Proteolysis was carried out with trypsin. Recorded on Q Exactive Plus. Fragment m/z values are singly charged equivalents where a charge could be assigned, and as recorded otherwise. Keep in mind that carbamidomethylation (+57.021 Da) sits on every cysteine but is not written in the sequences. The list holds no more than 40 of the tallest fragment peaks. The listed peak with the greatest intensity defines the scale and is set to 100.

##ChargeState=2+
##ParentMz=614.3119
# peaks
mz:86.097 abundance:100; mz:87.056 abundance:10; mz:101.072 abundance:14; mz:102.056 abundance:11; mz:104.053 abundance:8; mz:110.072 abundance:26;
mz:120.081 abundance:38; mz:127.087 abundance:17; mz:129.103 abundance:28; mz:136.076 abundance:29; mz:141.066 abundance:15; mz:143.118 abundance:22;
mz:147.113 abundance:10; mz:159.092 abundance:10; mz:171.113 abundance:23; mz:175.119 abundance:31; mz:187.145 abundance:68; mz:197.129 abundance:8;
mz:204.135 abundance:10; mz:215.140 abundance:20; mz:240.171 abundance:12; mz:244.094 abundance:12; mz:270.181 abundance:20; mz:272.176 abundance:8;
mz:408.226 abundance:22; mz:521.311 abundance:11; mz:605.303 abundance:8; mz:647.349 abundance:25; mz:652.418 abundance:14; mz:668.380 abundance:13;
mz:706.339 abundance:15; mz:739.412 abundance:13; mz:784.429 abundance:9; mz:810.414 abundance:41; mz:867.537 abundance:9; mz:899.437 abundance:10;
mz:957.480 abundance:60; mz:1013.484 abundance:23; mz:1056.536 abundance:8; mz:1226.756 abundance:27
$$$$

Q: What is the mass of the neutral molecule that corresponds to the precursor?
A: Multiplying (m/z − 1.00728) by 2 gives a neutral mass of 1226.609 Da.

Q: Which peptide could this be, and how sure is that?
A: TLNCAFIGFGK (firm)

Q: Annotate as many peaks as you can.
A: 147.113 = y1, 204.135 = y2, 408.226 = y4, 521.311 = y5, 668.380 = y6, 739.412 = y7, 899.437 = y8, 1013.484 = y9, 215.140 = b2, 129.103 = y1-18, 197.129 = b2-18, 187.145 = a2, 605.303 = p-18^2, 143.118 = int IG-28, 171.113 = int IG, 86.097 = L/I immonium, 87.056 = N immonium, 120.081 = F immonium

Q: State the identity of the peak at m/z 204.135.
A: Peak m/z 204.135 -> y2: the last 2 residues (GK), charge 1+.

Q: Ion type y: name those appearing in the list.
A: y1, y2, y4, y5, y6, y7, y8 and y9.

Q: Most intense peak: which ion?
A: The ion L/I immonium accounts for m/z 86.097: the immonium ion of leucine or isoleucine.

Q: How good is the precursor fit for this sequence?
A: By calculation the m/z is 614.3132, which means an error of -2.1 ppm.